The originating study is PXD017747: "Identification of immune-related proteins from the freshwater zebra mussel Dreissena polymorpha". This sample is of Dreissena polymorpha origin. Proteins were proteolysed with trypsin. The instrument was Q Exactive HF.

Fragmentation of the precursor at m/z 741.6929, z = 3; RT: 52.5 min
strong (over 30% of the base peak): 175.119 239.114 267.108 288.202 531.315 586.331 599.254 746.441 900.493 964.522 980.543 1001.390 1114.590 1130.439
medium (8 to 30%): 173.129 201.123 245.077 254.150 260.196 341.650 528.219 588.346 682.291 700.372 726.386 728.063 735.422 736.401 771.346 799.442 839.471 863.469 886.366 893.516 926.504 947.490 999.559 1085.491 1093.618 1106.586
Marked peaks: y2 (260.196), y5 (531.315), y7 (746.441), y8 (893.516), y9 (980.543), y10 (1093.618), b2 (267.108), b4 (528.219), b5 (599.254), b7 (771.346), b8 (886.366), b9 (1001.390), b10 (1130.439), b6-H2O (682.291), b6-H2O(2+) (341.650), a2 (239.114), int. LS-CO (173.129), int. LS (201.123), int. DE (245.077)
Sequence: HEFNATADDELSFSKGDVLK, very high
Molecular formula: C97H147N25O35 | Matched intensity: 46% | Cleavages seen: 12 of 19 | Source protein: Growth factor receptor-bound protein 2 (DPMN_030915, A0A9D4RHJ1) | Location: 7-26 | Measured neutral mass: 2222.057 Da